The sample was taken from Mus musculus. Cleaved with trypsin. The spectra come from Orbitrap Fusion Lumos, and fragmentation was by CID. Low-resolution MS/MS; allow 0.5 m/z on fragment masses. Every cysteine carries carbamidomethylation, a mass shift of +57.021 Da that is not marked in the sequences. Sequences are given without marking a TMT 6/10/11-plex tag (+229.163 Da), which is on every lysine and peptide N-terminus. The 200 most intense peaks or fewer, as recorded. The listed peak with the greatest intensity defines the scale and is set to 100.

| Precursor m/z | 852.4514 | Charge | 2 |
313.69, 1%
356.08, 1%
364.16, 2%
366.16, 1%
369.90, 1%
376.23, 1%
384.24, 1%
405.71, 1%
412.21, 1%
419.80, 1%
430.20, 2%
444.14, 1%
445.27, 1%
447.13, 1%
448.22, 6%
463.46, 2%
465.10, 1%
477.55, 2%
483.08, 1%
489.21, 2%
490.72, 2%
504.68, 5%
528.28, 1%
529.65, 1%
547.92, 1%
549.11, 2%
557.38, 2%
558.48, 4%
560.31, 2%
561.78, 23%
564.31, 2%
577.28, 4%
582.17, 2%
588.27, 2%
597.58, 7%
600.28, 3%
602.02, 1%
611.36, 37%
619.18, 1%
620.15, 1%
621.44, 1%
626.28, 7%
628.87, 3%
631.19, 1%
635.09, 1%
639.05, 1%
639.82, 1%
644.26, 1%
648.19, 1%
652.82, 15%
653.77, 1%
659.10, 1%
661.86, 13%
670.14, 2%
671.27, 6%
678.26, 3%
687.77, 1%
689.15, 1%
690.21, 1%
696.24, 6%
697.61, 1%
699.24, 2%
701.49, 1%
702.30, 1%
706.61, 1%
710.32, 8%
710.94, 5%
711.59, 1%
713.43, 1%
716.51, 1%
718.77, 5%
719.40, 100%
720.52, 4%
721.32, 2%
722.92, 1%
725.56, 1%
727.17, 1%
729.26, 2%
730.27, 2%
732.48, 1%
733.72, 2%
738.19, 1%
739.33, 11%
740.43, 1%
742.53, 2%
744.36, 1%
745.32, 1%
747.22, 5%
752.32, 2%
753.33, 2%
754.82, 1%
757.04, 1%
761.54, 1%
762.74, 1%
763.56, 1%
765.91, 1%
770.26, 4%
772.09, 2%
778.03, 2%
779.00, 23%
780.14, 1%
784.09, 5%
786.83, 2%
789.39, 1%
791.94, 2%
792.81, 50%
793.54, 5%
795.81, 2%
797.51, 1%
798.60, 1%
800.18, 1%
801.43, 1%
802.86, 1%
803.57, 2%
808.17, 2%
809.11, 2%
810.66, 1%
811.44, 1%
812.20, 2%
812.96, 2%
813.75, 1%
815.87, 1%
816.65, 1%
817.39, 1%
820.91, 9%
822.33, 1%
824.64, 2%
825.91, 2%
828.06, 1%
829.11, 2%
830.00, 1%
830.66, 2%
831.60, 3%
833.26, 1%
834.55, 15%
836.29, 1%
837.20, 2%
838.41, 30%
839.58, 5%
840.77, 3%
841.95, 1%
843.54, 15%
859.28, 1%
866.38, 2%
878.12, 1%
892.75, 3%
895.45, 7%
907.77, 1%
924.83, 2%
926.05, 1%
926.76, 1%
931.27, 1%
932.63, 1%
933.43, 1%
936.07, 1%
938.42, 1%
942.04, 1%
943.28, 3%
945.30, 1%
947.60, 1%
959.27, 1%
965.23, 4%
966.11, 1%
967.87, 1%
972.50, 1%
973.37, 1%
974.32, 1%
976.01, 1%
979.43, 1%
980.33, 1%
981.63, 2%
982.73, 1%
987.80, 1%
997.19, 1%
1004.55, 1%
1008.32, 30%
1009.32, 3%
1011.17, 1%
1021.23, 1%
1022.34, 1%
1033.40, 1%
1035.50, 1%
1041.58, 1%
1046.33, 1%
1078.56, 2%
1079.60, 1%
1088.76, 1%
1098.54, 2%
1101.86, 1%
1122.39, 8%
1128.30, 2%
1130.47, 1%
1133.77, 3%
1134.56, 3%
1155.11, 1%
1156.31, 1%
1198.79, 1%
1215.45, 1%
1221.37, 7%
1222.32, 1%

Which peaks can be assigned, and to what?
696.24 y(6), 1078.56 y(10), 626.28 b(3) +VCH, 739.33 b(4) +L, 838.41 b(5) +V, 895.45 b(6) +G, 1008.32 b(7) +I, 561.78 b(8) 2+ +N, 611.36 b(9) 2+ +V, 661.86 b(10) 2+ +T, 719.40 b(11) 2+ +D, 792.81 b(12) 2+ +F, 678.26 y(6)-H2O, 652.82 b(10)-H2O 2+, 710.32 b(11)-H2O 2+, 843.54 parent-H2O 2+, 740.43 b(4) M+1, 839.58 b(5) M+1, 1009.32 b(7) M+1, 1079.60 y(10) M+1

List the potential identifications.
VCHLVGINVTDFT
Probability correct: 0.99

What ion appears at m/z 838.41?
The signal at m/z 838.41 is annotated b(5): the first 5 residues (VCHLV), charge 1+.

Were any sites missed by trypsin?
No missed cleavages.

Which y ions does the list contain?
y6 and y10.

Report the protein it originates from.
Myosin-11 (Myh11, O08638), residues 381 to 393.